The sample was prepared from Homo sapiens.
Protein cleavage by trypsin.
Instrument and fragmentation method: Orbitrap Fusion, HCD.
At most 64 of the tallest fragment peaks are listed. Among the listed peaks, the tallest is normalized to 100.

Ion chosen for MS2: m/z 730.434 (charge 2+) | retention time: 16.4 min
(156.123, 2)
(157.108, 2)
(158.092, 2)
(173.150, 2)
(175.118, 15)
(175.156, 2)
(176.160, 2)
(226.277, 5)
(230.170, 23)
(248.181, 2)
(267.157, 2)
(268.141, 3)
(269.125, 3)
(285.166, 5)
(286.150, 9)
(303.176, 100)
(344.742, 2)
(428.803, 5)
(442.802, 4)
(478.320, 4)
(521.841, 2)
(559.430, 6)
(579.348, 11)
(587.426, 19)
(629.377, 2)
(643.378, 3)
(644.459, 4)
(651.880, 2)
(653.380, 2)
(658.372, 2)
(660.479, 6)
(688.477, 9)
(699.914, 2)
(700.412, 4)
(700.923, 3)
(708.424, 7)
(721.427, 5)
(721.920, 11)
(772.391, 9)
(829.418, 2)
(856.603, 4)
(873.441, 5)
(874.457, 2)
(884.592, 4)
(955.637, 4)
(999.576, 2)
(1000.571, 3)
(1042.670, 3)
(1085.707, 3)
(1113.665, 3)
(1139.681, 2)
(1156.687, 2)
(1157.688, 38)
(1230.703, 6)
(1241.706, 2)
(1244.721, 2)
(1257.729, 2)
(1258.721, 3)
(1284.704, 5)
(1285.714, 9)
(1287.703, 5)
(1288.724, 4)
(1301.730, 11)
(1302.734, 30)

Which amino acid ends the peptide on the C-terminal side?
Residue: arginine (R).

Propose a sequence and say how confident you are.
[TMT6plex]-K[TMT6plex]TPVASDQR
Confidence: confident

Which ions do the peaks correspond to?
y1-H2O	157.108
y1-NH3	158.092
y1	175.118
cleaved tag	230.170
y2-H2O	285.166
y2-NH3	286.150
y2	303.176
b4²⁺	442.802
b5²⁺	478.320
b6²⁺	521.841
a1	559.430
b7²⁺	579.348
b1	587.426
b8²⁺	643.378
a2	660.479
b2	688.477
precursor-H2O²⁺	721.427
precursor-NH3²⁺	721.920
y7	772.391
a4	856.603
y8	873.441
b4	884.592
b5	955.637
b6	1042.670
b7-H2O	1139.681
b7	1157.688

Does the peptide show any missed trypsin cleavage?
1, C-terminal to K1.

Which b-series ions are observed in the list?
b1, b2, b4, b5, b6, b7 and b8.

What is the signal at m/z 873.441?
The peak at m/z 873.441 belongs to y8, i.e. the last 8 residues (TPVASDQR), charge 1+.

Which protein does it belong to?
Proliferation marker protein Ki-67 (MKI67, P46013), residues 587 to 595.